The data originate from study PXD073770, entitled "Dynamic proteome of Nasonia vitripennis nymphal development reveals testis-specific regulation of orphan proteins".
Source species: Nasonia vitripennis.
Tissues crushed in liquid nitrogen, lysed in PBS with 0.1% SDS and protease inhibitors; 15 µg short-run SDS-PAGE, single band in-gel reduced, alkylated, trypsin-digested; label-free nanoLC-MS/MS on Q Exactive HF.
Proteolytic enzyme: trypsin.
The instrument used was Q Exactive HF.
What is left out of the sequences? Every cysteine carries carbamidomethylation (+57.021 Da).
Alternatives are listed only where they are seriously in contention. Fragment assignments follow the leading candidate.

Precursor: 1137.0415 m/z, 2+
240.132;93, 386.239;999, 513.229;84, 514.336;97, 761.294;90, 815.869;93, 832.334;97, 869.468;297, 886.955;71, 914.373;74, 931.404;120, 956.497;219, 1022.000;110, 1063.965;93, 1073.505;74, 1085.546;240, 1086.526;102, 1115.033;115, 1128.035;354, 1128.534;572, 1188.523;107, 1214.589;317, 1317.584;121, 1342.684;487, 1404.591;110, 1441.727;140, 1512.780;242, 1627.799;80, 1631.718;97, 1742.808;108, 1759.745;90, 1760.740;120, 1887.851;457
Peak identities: {"y4+": 386.239, "y5+": 514.336, "y8+": 869.468, "y9+": 956.497, "y10+": 1085.546, "y11+": 1214.589, "y12+": 1342.684, "y13+": 1441.727, "y14+": 1512.780, "y15+": 1627.799, "y19++": 1022.000, "y20++": 1086.526, "b7+": 761.294, "b8+": 832.334, "b9+": 931.404, "b11+": 1188.523, "b12+": 1317.584, "b13+": 1404.591, "b15++": 815.869, "b16+": 1759.745, "b17+": 1887.851, "b5-H2O+": 513.229, "b9-NH3+": 914.373, "precursor-H2O++": 1128.035, "precursor-NH3++": 1128.534, "internal-PAA": 240.132, "b16+ isotope": 1760.740}
Best match: TENSVDDAVKEESPEEKPAAK - 99%
PTMs: none
Error: -1.0 ppm
Explained intensity: 91%
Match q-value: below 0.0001
Organism: Nasonia vitripennis
Observed mass: 2272.068 Da